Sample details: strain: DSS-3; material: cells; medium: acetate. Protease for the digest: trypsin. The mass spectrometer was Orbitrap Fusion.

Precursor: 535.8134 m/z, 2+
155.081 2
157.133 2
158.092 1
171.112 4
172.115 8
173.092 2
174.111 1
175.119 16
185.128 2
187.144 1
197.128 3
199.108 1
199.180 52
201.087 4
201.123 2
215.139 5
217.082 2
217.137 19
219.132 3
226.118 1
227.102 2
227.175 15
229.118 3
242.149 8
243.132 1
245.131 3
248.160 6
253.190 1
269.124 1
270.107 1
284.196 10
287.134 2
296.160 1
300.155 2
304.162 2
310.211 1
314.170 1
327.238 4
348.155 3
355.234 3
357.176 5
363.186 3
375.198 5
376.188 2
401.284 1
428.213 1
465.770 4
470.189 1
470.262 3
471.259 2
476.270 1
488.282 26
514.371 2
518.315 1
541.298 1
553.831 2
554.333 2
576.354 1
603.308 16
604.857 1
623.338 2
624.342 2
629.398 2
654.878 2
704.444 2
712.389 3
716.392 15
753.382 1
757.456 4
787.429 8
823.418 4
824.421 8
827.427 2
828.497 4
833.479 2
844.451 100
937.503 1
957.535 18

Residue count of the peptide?
Peptide length = 10 residues.

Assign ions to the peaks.
175.119 y1 +R, 304.162 y2 +E, 375.198 y3 +A, 488.282 y4 +L, 603.308 y5 +D, 716.392 y6 +L, 787.429 y7 +A, 844.451 y8 +G, 957.535 y9 +L, 227.175 b2 +IL, 284.196 b3 +G, 355.234 b4 +A, 158.092 y1-NH3, 287.134 y2-NH3, 471.259 y4-NH3, 827.427 y8-NH3, 470.262 y9-H2O^2, 199.180 a2, 327.238 a4, 157.133 int(AL-CO), 171.112 int(LG), 173.092 int(AE-CO), 185.128 int(AL), 201.087 int(AE), 201.123 int(LD-CO), 229.118 int(LD), 242.149 int(LGA), 296.160 int(LAE-H2O), 300.155 int(ALD), 314.170 int(LAE), 357.176 int(GALD)

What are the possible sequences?
* ILGALDLAER (confidence 0.99)